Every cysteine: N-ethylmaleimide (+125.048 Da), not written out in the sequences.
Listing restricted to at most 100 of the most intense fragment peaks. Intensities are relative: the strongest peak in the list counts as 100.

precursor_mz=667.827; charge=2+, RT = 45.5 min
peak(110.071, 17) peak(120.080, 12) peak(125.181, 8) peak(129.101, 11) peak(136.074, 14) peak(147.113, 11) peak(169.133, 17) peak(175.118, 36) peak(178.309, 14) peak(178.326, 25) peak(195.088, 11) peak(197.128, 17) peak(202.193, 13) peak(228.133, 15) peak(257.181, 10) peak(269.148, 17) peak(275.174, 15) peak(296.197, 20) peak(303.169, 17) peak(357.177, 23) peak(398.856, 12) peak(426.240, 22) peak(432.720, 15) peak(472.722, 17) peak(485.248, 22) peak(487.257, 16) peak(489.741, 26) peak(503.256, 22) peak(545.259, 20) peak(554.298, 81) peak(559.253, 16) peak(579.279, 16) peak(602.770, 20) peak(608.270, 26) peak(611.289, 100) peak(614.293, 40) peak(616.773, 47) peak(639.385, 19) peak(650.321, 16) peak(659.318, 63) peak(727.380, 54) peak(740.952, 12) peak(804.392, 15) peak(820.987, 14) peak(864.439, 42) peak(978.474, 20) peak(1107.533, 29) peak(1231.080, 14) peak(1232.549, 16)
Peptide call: INENHLEYFR
How sure: very high
Modifications: none; Formula: C60H87N17O18; Share of listed intensity explained: 51%; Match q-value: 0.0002; Cleavage: one end was not made by the enzyme; Stretches of unproven order: Y8-F9
Annotated peaks: 175.12 y1, 485.25 y3, 614.29 y4, 727.38 y5, 864.44 y6, 432.72 y6^2+, 978.47 y7, 489.74 y7^2+, 1107.53 y8, 611.29 y9^2+, 228.13 b2, 357.18 b3, 608.27 b5, 545.26 y8-H2O^2+, 602.77 y9-NH3^2+, 659.32 prec-NH3^2+, 110.07 immonium H, 120.08 immonium F, 136.07 immonium Y

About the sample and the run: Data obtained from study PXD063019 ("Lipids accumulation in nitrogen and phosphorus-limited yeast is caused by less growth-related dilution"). Species listed for the study: Yarrowia lipolytica and Rhodotorula toruloides. Experimental condition: strain: IFO0880; material: cells; method: label-free data-dependent acquisition, Orbitrap Fusion Lumos. Digestion protease: trypsin. The experiment used HCD for fragmentation.